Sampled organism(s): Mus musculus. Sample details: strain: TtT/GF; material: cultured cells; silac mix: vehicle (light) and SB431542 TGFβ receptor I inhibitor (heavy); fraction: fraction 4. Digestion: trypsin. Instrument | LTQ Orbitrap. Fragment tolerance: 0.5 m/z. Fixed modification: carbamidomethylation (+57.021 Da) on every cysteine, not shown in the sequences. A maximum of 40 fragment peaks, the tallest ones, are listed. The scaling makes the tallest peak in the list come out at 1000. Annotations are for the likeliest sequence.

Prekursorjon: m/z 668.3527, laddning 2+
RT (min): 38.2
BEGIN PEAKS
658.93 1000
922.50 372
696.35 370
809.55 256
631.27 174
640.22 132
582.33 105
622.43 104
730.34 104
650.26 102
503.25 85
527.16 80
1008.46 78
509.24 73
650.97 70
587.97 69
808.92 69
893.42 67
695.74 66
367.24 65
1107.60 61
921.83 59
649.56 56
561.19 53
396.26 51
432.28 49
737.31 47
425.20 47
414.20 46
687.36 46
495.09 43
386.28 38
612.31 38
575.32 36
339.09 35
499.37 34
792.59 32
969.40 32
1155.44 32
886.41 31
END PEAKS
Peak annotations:
- y3 +GER(+6.02), 367.24
- y4 +Q, 495.09
- y5 +S, 582.33
- y6 +N, 696.35
- y7 +I, 809.55
- y8 +L, 922.50
- y11^2 +GGI, 575.32
- b5, 414.20
- b6 +L, 527.16
- b7 +I, 640.22
- b10 +NSQ, 969.40
- b12 +GE, 1155.44
- b5-H2O, 396.26
- b6-H2O, 509.24
- b7-H2O, 622.43
- b8-NH3, 737.31
- b11-H2O, 1008.46
- a5, 386.28
- a6, 499.37
- y12-H2O^2 or y12-NH3^2, 631.27
- p-H2O^2, 658.93
Shortlist:
1) GEGGILINSQGER(+6.02) (prob. 0.99)
Theoretical neutral mass: 1334.6886 Da
Precursor mass error: +1.7 ppm
Matched intensity: 74%
Bonds covered: 8 of 12
Source protein: Succinate dehydrogenase [ubiquinone] flavoprotein subunit, mitochondrial (Sdha, Q8K2B3)
Location: 313-325
Measured neutral mass: 1334.691 Da